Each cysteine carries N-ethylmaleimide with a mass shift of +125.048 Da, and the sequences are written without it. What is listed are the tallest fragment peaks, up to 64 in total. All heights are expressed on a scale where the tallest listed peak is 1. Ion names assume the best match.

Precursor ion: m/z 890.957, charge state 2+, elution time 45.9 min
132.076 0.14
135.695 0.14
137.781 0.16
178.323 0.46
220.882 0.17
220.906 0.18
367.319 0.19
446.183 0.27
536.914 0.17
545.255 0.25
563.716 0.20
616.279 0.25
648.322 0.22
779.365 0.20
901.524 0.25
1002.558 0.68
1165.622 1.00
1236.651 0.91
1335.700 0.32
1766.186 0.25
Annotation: 1165.62 (y11) | 1236.65 (y12) | 1002.56 (y10) | 1335.70 (y13) | 446.18 (b5) | 901.52 (y9) | 545.26 (b6) | 779.37 (b8)
First choice: AASSEVAYTNSAGNVVIK
ID confidence: highly likely
Share of listed intensity explained: 60%; Bonds covered: 5 of 17; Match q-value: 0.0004; Organism: Rhodotorula toruloides

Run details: Species in the dataset: Yarrowia lipolytica and Rhodotorula toruloides. The sample: strain: IFO0880; material: cells; method: label-free data-dependent acquisition, Orbitrap Fusion Lumos. Digested with trypsin. The data were collected using HCD fragmentation.